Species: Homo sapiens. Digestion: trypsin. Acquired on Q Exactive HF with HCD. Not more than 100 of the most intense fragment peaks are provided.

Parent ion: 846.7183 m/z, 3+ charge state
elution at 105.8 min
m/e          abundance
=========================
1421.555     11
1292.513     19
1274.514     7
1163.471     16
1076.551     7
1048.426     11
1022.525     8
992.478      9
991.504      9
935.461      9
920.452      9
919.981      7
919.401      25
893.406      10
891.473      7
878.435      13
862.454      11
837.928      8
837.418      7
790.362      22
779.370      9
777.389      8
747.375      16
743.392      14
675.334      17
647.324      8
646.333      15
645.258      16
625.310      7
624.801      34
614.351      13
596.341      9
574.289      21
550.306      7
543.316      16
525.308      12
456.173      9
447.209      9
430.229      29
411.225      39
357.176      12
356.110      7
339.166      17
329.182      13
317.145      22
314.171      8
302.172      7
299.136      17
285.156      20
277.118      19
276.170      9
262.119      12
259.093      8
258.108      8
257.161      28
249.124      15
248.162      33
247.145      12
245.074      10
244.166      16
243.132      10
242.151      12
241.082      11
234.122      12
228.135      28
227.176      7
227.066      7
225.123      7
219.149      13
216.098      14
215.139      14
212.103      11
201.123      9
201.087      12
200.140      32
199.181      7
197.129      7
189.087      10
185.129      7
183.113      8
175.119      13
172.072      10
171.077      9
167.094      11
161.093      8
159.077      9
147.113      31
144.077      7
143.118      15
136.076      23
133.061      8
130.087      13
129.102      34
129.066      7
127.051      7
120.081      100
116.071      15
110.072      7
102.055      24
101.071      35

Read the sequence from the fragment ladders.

The precursor appears at m/z 846.7183 with charge 3+; its neutral mass is 2537.133 Da.

Beginning at water plus a proton (19.018), read the y ions from the C-terminus:
y1 147.113: +128.095 = K
y2 248.162: +101.049 = T
y3 411.225: +163.063 = Y
y4 574.289: +163.064 = Y
y5 675.334: +101.045 = T
y6 790.362: +115.028 = D
y7 919.401: +129.039 = E
y9 1163.471: +244.070 = a gap, perhaps D + E, or M(+15.99) + P
y10 1292.513: +129.042 = E
y11 1421.555: +129.042 = E
The gap from the last y ion to the whole peptide (MH+) is 1116.59, which corresponds to an unresolved gap

Here is the b series, read from the N-terminus and starting from a proton (1.007):
b2 189.087: +188.080 = a gap, perhaps G + M, or S + T
b3 317.145: +128.058 = Q
b4 430.229: +113.084 = L/I
b5 543.316: +113.087 = L/I
b6 614.351: +71.035 = A
b7 743.392: +129.041 = E

The complement of y 1421.555 lies 374.20 from b 743.392: an unresolved gap

Result: [188.080 Da]QLLAE[374.20 Da]EE[244.070 Da]EDTYYTK, incomplete where a mass is shown. Read L as L or I.

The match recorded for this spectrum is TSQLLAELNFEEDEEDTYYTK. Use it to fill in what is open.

188.080 = TS (calculated 188.080)
374.20 = LNF (calculated 374.195)
244.070 = DE (calculated 244.070)
Total: 2537.133 Da calculated, 2537.133 Da from the precursor.

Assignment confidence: 0.99
Annotated peaks: y1 at 147.113 | y2 at 248.162 | y3 at 411.225 | y4 at 574.289 | y5 at 675.334 | y6 at 790.362 | y7 at 919.401 | y9 at 1163.471 | y10 at 1292.513 | y11 at 1421.555 | b2 at 189.087 | b3 at 317.145 | b4 at 430.229 | b5 at 543.316 | b6 at 614.351 | b7 at 743.392 | y1-H2O at 129.102 | y1-NH3 at 130.087 | y2-NH3++ at 116.071 | y10-H2O at 1274.514 | b2-H2O at 171.077 | b3-H2O at 299.136 | b5-H2O at 525.308 | b6-H2O at 596.341 | a2 at 161.093 | int. LAE at 314.171 | int. SQL at 329.182 | int. ELN-H2O at 339.166 | int. ELN at 357.176 | imm(Q) at 101.071 | imm(E) at 102.055 | imm(F) at 120.081 | imm(Y) at 136.076